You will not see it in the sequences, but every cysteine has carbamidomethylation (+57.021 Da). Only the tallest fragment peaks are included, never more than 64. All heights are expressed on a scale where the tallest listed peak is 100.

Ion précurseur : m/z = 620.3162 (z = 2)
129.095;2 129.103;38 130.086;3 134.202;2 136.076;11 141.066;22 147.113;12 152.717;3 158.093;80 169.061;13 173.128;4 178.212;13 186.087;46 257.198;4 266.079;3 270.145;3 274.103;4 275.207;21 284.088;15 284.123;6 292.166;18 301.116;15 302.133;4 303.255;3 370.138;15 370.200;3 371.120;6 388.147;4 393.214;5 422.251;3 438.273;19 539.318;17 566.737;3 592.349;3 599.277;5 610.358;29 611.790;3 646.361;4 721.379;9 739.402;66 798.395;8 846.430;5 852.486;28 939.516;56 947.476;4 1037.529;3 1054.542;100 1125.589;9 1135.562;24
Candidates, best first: {"NADSIEATYKK": "99%"}
Elemental formula: C53H86N14O20; Error: +2.9 ppm; Share of listed intensity explained: 85%; Cleavages seen: 10 of 10; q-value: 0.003; Organism: Trichoplusia ni; Precursor neutral mass: 1238.618 Da; Peptide ends: one end was not made by the enzyme; Order not shown by the fragments: none
Labelled peaks:
129.103,y1-H2O
130.086,y1-NH3
136.076,imm. Y
147.113,y1
158.093,a2
169.061,b2-NH3
186.087,b2
257.198,y2-H2O
274.103,internal-ADS
275.207,y2
284.088,b3-NH3
284.123,internal-EAT-H2O
292.166,internal-YK
301.116,b3
302.133,internal-EAT
370.138,b4-H2O
370.200,y6(2+)
371.120,b4-NH3
388.147,b4
393.214,internal-TYK
438.273,y3
539.318,y4
592.349,y5-H2O
610.358,y5
721.379,y6-H2O
739.402,y6
852.486,y7
939.516,y8
1037.529,y9-NH3
1054.542,y9
1125.589,y10

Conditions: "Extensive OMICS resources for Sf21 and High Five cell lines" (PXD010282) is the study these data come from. The study's record names Spodoptera frugiperda and Trichoplusia ni. The sample: strain: High Five; material: cells; extract: tryptic peptides, high pH reversed-phase prefractionated; method: MaxQuant Andromeda peak list, HCD FTMS. Digestion enzyme: trypsin. Multiply charged fragments may be listed at their singly charged m/z, since the data were charge-deconvoluted.